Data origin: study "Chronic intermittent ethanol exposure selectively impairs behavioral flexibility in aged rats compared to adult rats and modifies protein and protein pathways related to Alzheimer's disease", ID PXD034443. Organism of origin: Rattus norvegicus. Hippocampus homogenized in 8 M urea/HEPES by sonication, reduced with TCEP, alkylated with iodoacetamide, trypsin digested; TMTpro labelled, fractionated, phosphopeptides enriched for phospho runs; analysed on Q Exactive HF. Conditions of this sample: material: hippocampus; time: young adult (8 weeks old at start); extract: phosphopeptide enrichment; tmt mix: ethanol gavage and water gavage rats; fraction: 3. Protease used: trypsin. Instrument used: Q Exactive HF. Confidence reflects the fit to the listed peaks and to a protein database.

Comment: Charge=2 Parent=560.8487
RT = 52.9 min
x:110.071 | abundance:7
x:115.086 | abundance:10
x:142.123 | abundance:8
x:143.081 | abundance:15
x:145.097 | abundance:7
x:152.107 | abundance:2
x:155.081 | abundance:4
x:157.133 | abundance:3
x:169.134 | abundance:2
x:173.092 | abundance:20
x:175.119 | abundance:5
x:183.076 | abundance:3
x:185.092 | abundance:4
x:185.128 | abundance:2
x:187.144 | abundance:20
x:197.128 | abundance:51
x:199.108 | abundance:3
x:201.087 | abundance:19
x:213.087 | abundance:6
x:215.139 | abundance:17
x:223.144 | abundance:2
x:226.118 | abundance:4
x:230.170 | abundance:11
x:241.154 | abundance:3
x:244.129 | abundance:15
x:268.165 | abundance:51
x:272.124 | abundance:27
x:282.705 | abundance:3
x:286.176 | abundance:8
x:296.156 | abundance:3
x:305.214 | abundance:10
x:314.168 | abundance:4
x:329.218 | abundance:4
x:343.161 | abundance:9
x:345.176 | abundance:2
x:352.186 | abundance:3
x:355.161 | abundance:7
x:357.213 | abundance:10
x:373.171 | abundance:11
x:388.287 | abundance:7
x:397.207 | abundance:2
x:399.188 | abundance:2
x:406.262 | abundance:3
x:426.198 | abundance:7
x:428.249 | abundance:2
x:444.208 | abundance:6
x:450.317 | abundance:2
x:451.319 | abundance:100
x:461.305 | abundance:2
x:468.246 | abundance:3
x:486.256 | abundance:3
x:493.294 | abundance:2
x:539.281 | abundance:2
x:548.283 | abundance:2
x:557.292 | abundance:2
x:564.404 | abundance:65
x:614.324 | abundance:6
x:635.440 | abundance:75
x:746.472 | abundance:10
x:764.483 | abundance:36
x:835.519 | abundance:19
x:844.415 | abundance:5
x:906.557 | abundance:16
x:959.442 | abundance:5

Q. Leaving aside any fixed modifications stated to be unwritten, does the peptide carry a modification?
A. Yes, report a TMTpro tag on K8.

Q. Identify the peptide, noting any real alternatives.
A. ITAAEALK(+304.21)
Estimated probability: 98%

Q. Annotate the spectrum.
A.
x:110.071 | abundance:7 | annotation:unassigned
x:115.086 | abundance:10 | annotation:AA-CO internal
x:142.123 | abundance:8 | annotation:unassigned
x:143.081 | abundance:15 | annotation:AA internal
x:145.097 | abundance:7 | annotation:TA-CO internal
x:152.107 | abundance:2 | annotation:unassigned
x:155.081 | abundance:4 | annotation:TA-H2O internal
x:157.133 | abundance:3 | annotation:AL-CO internal
x:169.134 | abundance:2 | annotation:unassigned
x:173.092 | abundance:20 | annotation:TA internal
x:175.119 | abundance:5 | annotation:unassigned
x:183.076 | abundance:3 | annotation:AE-H2O internal
x:185.092 | abundance:4 | annotation:unassigned
x:185.128 | abundance:2 | annotation:AL internal
x:187.144 | abundance:20 | annotation:a2
x:197.128 | abundance:51 | annotation:b2-H2O
x:199.108 | abundance:3 | annotation:unassigned
x:201.087 | abundance:19 | annotation:AE internal
x:213.087 | abundance:6 | annotation:unassigned
x:215.139 | abundance:17 | annotation:b2
x:223.144 | abundance:2 | annotation:unassigned
x:226.118 | abundance:4 | annotation:TAA-H2O internal
x:230.170 | abundance:11 | annotation:unassigned
x:241.154 | abundance:3 | annotation:unassigned
x:244.129 | abundance:15 | annotation:TAA internal
x:268.165 | abundance:51 | annotation:b3-H2O
x:272.124 | abundance:27 | annotation:AAE internal
x:282.705 | abundance:3 | annotation:unassigned
x:286.176 | abundance:8 | annotation:b3
x:296.156 | abundance:3 | annotation:unassigned
x:305.214 | abundance:10 | annotation:whole tag
x:314.168 | abundance:4 | annotation:EAL internal
x:329.218 | abundance:4 | annotation:a4
x:343.161 | abundance:9 | annotation:AAEA internal
x:345.176 | abundance:2 | annotation:unassigned
x:352.186 | abundance:3 | annotation:unassigned
x:355.161 | abundance:7 | annotation:unassigned
x:357.213 | abundance:10 | annotation:b4
x:373.171 | abundance:11 | annotation:TAAE internal
x:388.287 | abundance:7 | annotation:unassigned
x:397.207 | abundance:2 | annotation:unassigned
x:399.188 | abundance:2 | annotation:unassigned
x:406.262 | abundance:3 | annotation:unassigned
x:426.198 | abundance:7 | annotation:unassigned
x:428.249 | abundance:2 | annotation:unassigned
x:444.208 | abundance:6 | annotation:unassigned
x:450.317 | abundance:2 | annotation:unassigned
x:451.319 | abundance:100 | annotation:y1
x:461.305 | abundance:2 | annotation:unassigned
x:468.246 | abundance:3 | annotation:b5-H2O
x:486.256 | abundance:3 | annotation:b5
x:493.294 | abundance:2 | annotation:unassigned
x:539.281 | abundance:2 | annotation:b6-H2O
x:548.283 | abundance:2 | annotation:unassigned
x:557.292 | abundance:2 | annotation:b6
x:564.404 | abundance:65 | annotation:y2
x:614.324 | abundance:6 | annotation:unassigned
x:635.440 | abundance:75 | annotation:y3
x:746.472 | abundance:10 | annotation:y4-H2O
x:764.483 | abundance:36 | annotation:y4
x:835.519 | abundance:19 | annotation:y5
x:844.415 | abundance:5 | annotation:unassigned
x:906.557 | abundance:16 | annotation:y6
x:959.442 | abundance:5 | annotation:unassigned

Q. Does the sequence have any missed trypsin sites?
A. No site was missed.